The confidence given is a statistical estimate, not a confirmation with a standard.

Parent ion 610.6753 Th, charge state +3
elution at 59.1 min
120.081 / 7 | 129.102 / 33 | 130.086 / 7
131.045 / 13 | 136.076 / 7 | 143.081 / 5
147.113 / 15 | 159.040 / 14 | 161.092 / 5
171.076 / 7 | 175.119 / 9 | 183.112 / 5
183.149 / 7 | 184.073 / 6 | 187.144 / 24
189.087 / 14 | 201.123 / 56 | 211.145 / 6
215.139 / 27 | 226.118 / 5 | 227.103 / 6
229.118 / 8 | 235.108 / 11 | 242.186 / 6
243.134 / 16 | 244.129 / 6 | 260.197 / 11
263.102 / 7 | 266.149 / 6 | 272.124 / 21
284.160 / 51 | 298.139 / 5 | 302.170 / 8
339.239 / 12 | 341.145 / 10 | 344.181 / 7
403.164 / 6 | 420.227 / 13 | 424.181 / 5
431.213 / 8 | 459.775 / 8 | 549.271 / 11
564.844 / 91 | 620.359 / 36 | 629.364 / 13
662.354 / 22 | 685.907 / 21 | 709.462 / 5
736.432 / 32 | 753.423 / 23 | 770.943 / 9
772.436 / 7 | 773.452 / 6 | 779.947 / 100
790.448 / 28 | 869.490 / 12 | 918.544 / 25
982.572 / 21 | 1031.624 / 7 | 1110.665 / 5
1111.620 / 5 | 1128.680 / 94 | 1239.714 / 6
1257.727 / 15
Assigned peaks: 129.102 -> y1-18, 130.086 -> y1-17, 131.045 -> a1, 147.113 -> y1, 159.040 -> b1, 161.092 -> int. ST-28, 171.076 -> int. ST-18, 183.112 -> int. IS-18, 183.149 -> int. PL-28, 187.144 -> int. TL-28, 189.087 -> int. ST, 201.123 -> int. IS, 211.145 -> int. PL, 215.139 -> int. TL, 227.103 -> int. EP, 242.186 -> y2-18, 243.134 -> int. LE, 244.129 -> a2, 260.197 -> y2, 272.124 -> b2, 284.160 -> int. IST-18, 302.170 -> int. IST, 339.239 -> int. PLK, 341.145 -> b3-18, 344.181 -> int. TLE, 403.164 -> int. LEC(+57.02), 420.227 -> y3, 431.213 -> int. STLE, 459.775 -> y7(2+), 549.271 -> y4, 564.844 -> y9(2+), 620.359 -> y10-18(2+), 629.364 -> y10(2+), 662.354 -> y5, 685.907 -> y11(2+), 709.462 -> int. PLKKLE, 736.432 -> y12(2+), 770.943 -> y13-18(2+), 772.436 -> y6-18, 779.947 -> y13(2+), 790.448 -> y6, 918.544 -> y7, 1031.624 -> y8, 1110.665 -> y9-18, 1128.680 -> y9, 1239.714 -> y10-18, 1257.727 -> y10
Peptide: (+43.01)-DISTLEPLKKLEC(+57.02)LK (0.99)
Calculated mass: 1828.9968 Da | Matched intensity: 87% | Stretches of unproven order: none

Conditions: Taxonomy: Homo sapiens. Sample details: clinical group: histologically normal; time: adult; material: natural killer cells; extract: basic reversed-phase peptide fractionation; method: basic reversed-phase fractionation, LTQ Orbitrap Elite; fraction: 17. The protein sample was treated with trypsin for digestion. Ions fragmented via HCD.